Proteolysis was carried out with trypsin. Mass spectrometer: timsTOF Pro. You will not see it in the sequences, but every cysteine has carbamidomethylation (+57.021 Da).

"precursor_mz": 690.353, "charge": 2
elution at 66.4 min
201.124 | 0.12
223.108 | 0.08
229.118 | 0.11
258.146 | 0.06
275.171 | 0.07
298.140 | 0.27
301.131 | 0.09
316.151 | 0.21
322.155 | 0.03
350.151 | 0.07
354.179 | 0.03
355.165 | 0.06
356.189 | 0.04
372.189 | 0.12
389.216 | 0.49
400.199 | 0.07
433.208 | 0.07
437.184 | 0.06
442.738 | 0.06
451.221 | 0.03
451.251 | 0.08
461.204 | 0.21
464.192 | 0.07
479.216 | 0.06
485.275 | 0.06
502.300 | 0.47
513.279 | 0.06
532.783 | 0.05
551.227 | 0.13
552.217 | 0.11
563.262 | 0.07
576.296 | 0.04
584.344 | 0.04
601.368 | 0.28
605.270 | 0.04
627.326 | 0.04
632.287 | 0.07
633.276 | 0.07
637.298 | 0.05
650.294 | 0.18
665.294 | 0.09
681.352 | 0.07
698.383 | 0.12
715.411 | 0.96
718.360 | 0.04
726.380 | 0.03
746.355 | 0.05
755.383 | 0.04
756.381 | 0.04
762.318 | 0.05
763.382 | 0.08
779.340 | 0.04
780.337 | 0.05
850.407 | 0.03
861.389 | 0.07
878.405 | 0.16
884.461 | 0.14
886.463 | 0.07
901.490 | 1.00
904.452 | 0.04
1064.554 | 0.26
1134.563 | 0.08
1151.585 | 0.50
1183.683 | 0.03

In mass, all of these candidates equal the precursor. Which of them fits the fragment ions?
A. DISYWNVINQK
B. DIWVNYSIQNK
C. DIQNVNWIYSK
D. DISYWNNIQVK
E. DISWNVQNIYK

A; DISYWNVINQK. Counting the matched b and y ions gives 17 for A, 6 for B, 3 for C, 13 for D and 6 for E.

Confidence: almost certain, 99%
Ion assignments: a2 = 201.124; b2 = 229.118; y2-NH3 = 258.146; y2 = 275.171; b3-H2O = 298.140; int WN = 301.131; b3 = 316.151; int YW-CO = 322.155; int YW = 350.151; y3-NH3 = 372.189; y3 = 389.216; int WNV = 400.199; int SYW = 437.184; y7-NH3++ = 442.738; a4 = 451.221; y7++ = 451.251; b4-H2O = 461.204; int YWN = 464.192; b4 = 479.216; y4-NH3 = 485.275; y4 = 502.300; int WNVI = 513.279; y8++ = 532.783; int SYWN = 551.227; int YWNV = 563.262; y9++ = 576.296; y5-NH3 = 584.344; y5 = 601.368; a5 = 637.298; b5 = 665.294; p-H2O++ = 681.352; y6-NH3 = 698.383; y6 = 715.411; b6-NH3 = 762.318; b6 = 779.340; a7 = 850.407; b7 = 878.405; y7-NH3 = 884.461; y7 = 901.490; y8 = 1064.554; y9-NH3 = 1134.563; y9 = 1151.585